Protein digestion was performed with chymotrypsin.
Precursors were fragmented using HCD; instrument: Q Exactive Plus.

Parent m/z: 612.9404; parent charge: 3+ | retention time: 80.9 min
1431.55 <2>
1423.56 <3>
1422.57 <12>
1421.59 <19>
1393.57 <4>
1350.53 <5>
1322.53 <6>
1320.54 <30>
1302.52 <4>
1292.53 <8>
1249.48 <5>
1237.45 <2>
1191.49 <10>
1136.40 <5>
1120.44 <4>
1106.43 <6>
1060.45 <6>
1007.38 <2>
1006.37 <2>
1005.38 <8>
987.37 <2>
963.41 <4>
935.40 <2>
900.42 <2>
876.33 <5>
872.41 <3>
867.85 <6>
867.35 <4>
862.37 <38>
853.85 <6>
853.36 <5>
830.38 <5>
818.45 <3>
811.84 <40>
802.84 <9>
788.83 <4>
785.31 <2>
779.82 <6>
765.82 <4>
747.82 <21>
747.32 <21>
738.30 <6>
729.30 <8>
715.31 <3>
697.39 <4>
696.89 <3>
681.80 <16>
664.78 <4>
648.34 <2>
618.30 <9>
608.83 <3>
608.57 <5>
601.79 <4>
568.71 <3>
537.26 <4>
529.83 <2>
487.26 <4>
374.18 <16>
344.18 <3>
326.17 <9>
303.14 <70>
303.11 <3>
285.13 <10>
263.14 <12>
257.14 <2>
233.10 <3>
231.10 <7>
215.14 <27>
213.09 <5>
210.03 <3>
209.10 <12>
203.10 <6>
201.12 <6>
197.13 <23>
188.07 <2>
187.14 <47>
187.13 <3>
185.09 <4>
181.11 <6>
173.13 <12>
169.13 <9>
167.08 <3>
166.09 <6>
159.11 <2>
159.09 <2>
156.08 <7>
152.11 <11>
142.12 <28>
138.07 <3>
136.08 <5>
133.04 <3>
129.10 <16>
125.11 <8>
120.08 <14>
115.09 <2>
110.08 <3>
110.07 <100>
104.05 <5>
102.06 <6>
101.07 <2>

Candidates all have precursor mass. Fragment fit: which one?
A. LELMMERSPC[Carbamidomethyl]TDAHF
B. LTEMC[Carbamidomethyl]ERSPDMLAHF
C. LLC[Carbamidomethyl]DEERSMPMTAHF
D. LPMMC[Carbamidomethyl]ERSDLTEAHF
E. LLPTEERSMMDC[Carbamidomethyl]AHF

LTEMC[Carbamidomethyl]ERSPDMLAHF, labeled B. b and y ions matched to peaks: 6 for A, 14 for B, 5 for C, 5 for D and 4 for E.

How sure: 0.99
Explained peaks: 166.09 (y1); 303.14 (y2); 374.18 (y3); 487.26 (y4); 618.30 (y5); 830.38 (y7); 537.26 (y9++); 601.79 (y10++); 681.80 (y11++); 747.32 (y12++); 811.84 (y13++); 862.37 (y14++); 215.14 (b2); 344.18 (b3); 285.13 (y2-H2O); 802.84 (y13-H2O++); 853.36 (y14-H2O++); 853.85 (y14-NH3++); 197.13 (b2-H2O); 326.17 (b3-H2O); 187.14 (a2); 167.08 (int SP-H2O); 181.11 (int AH-CO); 185.09 (int SP); 203.10 (int TE-CO); 209.10 (int AH); 213.09 (int PD); 231.10 (int TE); 102.06 (Imm-E); 104.05 (Imm-M); 110.07 (Imm-H); 120.08 (Imm-F); 133.04 (Imm-C(cam)); 747.82 (y12++ iso1)